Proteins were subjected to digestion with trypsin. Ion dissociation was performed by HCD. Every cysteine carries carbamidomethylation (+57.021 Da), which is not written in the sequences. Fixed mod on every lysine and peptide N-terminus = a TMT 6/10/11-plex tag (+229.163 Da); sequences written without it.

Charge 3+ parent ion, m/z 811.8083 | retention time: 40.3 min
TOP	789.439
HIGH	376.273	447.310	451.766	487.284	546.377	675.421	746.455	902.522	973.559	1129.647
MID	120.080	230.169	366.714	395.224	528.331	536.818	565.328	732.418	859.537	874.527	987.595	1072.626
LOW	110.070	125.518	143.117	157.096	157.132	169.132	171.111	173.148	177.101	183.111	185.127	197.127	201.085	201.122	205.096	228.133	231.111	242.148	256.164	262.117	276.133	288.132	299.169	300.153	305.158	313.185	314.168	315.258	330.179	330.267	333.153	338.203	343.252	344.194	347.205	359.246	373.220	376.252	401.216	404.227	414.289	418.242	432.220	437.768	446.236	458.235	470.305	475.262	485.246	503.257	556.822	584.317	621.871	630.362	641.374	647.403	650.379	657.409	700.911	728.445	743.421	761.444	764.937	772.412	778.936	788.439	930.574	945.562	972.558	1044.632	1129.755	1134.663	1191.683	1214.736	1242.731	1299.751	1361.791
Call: LANFGGLAVGLGFGALAEVAK
Estimated confidence: 0.99
Modified residues: only the fixed ones
Chemical formula: C108[13C]8H187N25[15N]2O29
Calculated mass: 2432.4197 Da
Precursor mass error: -6.8 ppm
Explained intensity: 78%
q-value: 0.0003
Observed mass: 2432.403 Da
Residues the ladder does not order: F4-G5
Ions assigned:
120.080  imm F
143.117  internal GL-CO
157.096  internal VG
157.132  internal LA-CO
171.111  internal GL
177.101  internal FG-CO
185.127  internal LA
201.085  internal AE
205.096  internal FG
228.133  internal GGL
230.169  tag ion
242.148  internal GLA
256.164  internal ALA
262.117  internal NF
276.133  internal FGA
299.169  internal GGLA
300.153  internal AEV
313.185  internal GALA
314.168  internal LAE
315.258  a1
333.153  internal ANF
343.252  b1
359.246  y1-NH3
376.273  y1
414.289  b2
447.310  y2
528.331  b3
546.377  y3
657.409  y4-H2O
675.421  y4
728.445  y5-H2O
732.418  b5
746.455  y5
761.444  a6
772.412  b6-NH3
789.439  b6
859.537  y6
874.527  a7
902.522  b7
930.574  y7
945.562  a8
973.559  b8
987.595  y8
1044.632  a9
1072.626  b9
1129.647  b10
1134.663  y9
1191.683  y10
1214.736  a11
1242.731  b11
1299.751  b12
1361.791  y12